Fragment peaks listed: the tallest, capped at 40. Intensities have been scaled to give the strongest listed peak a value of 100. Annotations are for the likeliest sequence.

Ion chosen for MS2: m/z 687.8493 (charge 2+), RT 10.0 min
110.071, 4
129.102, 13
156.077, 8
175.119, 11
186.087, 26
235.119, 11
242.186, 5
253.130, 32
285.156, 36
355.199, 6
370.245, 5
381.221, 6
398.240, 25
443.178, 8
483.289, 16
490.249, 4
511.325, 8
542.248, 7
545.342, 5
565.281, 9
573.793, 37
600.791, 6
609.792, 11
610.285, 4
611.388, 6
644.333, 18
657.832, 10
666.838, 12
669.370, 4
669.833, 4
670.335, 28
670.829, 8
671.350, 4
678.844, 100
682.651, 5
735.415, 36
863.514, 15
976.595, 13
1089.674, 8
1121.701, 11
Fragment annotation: 678.844 is p-H2O++ | 573.793 is y9++ | 175.119 is y1 | 565.281 is b9++ | 600.791 is b10++ | 669.370 is b5
Ranking:
1. LDQRRMEEAAR | 90%
Modified residues: none | Elemental formula: C54H95N21O19S | Calculated monoisotopic mass: 1373.6834 Da | Precursor error: +0.5 ppm | Bonds covered: 4 of 10 | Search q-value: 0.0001

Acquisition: Taxon: Akkermansia muciniphila ATCC BAA-835. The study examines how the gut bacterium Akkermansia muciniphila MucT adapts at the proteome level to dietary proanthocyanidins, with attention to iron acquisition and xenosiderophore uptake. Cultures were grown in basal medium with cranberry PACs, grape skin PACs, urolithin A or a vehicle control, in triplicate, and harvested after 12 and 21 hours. The sample: strain: MucT (ATCC BAA-835); material: cells; medium: basal medium; treatment: vehicle control; time: 21 h. The protease here was trypsin. Fragmentation: HCD; instrument: Orbitrap Exploris 480.